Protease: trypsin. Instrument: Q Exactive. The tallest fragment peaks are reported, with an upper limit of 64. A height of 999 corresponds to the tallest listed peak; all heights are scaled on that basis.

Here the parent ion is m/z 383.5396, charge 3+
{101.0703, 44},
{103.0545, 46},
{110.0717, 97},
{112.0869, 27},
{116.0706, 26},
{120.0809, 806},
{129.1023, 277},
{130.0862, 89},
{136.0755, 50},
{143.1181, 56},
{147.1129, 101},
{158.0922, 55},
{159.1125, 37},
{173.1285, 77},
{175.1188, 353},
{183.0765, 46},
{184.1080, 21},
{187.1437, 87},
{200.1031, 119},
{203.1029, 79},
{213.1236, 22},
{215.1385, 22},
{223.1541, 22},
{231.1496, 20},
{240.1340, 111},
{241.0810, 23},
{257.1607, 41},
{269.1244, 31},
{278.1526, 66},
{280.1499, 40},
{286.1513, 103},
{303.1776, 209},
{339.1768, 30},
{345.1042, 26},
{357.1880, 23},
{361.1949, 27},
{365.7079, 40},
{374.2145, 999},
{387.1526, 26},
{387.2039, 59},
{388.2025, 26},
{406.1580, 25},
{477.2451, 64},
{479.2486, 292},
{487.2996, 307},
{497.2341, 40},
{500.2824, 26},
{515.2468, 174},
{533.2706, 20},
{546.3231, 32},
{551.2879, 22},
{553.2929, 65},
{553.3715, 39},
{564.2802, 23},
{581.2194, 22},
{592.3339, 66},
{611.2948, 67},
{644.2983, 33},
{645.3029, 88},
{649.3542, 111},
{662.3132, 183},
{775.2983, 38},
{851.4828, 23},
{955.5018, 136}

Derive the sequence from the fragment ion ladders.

The precursor at m/z 383.5396 with charge 3+ has a neutral mass of 1147.597 Da.

Take water plus a proton (19.018) as the start and read the y series from the C-terminus:
y1 175.1188: +156.1010 = R
y2 303.1776: +128.0588 = Q
y3 374.2145: +71.0369 = A
y4 487.2996: +113.0851 = L/I
Last y ion to MH+: 661.30 = a gap that this step does not resolve

b ladder from the N-terminus, baseline proton = 1.007:
b2 257.1607: +256.1534 = maybe K + Q; order not shown
b4 515.2468: +258.0861 = perhaps E + E
b5 662.3132: +147.0664 = F

Result: {256.1534}{258.0861}FLAQR, incomplete where a mass is shown. Each L may be isoleucine.

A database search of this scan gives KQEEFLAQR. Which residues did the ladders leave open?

- KQ: calculated 256.154, observed 256.1534
- EE: calculated 258.085, observed 258.0861
The whole peptide comes to 1147.599 Da, against 1147.597 measured.

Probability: 0.99
Annotated peaks:
ion	m/z
immonium Q	101.0703
immonium R-NH3	112.0869
b2-H2O²⁺	120.0809
y1-NH3	158.0922
y1	175.1188
int. AQ	200.1031
b2-NH3	240.1340
b2	257.1607
y2-NH3	286.1513
y2	303.1776
y3-NH3	357.1880
y3	374.2145
int. QEE	387.1526
b6²⁺	388.2025
int. EEF	406.1580
y4	487.2996
b4-H2O	497.2341
b4	515.2468
b5-H2O	644.2983
b5	662.3132